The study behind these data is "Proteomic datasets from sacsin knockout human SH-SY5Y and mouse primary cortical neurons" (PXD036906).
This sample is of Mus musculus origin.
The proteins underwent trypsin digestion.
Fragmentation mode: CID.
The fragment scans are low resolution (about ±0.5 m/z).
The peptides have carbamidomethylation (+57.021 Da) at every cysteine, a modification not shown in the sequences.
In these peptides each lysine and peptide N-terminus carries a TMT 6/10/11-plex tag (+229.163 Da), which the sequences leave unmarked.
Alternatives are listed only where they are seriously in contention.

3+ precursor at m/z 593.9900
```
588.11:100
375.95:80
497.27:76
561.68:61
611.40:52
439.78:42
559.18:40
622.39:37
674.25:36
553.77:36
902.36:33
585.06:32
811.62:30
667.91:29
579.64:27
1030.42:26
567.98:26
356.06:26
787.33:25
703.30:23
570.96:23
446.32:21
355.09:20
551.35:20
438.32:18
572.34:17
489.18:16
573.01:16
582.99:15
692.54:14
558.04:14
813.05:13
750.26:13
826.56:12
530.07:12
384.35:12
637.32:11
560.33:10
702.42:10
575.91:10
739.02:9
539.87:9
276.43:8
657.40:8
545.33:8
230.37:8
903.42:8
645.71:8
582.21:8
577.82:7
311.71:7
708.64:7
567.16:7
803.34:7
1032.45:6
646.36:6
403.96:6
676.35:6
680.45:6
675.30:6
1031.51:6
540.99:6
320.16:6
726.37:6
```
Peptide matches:
- AHLAQQDLDLAAER | confident
Elemental formula: C73[13C]4H127N22[15N]O25 | Monoisotopic mass: 1778.9478 Da | Backbone bonds with an ion: 12 of 13 | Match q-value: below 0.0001 | Organism: Mus musculus
Peak assignments:
mz,ion
559.18,y5
674.25,y6 +D
787.33,y7 +L
902.36,y8 +D
1030.42,y9 +Q
579.64,y10++ +Q
438.32,b2 +AH
551.35,b3 +L
622.39,b4 +A
311.71,b4++
750.26,b5 +Q
375.95,b5++
439.78,b6++ +Q
497.27,b7++ +D
553.77,b8++ +L
611.40,b9++ +D
667.91,b10++ +L
703.30,b11++ +A
739.02,b12++ +A
803.34,b13++ +E
588.11,prec-H2O+++
560.33,y5 13C
675.30,y6 13C
903.42,y8 13C
1031.51,y9 13C